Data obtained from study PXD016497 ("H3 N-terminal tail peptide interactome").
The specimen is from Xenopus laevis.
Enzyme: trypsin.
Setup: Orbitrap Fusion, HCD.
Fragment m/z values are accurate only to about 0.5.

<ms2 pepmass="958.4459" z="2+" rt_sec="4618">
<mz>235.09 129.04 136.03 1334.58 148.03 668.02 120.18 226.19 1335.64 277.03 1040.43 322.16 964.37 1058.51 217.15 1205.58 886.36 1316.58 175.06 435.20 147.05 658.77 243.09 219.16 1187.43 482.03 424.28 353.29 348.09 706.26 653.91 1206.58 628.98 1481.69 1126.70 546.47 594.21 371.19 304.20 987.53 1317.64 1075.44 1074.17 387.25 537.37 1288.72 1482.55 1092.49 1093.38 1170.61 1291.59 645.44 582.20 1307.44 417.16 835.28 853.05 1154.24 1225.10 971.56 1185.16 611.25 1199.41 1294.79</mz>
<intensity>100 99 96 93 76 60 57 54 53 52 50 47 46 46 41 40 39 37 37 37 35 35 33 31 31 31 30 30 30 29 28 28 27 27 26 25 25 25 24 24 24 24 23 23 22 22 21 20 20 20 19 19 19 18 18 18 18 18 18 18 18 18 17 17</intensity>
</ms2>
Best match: ELQEEKETAFEFLSSE
Chance of being right: 0.99
Chemical formula: C84H126N18O33 | Error: +2.0 ppm | Explained intensity: 47% | Cleavages seen: 11 of 15 | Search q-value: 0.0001 | Measured neutral mass: 1914.877 Da
Peak assignments: 120.18: immonium F; 148.03: y1; 235.09: y2; 243.09: b2; 304.20: y3-H2O; 322.16: y3; 353.29: b3-H2O; 371.19: b3; 417.16: y4-H2O; 435.20: y4; 582.20: y5; 611.25: b5-H2O; 668.02: b11^2; 886.36: b7; 987.53: b8; 1040.43: b9-H2O; 1058.51: b9; 1205.58: b10; 1206.58: b10 M+1; 1316.58: b11-H2O; 1317.64: b11-H2O M+1; 1334.58: b11; 1335.64: b11 M+1; 1481.69: b12; 1482.55: b12 M+1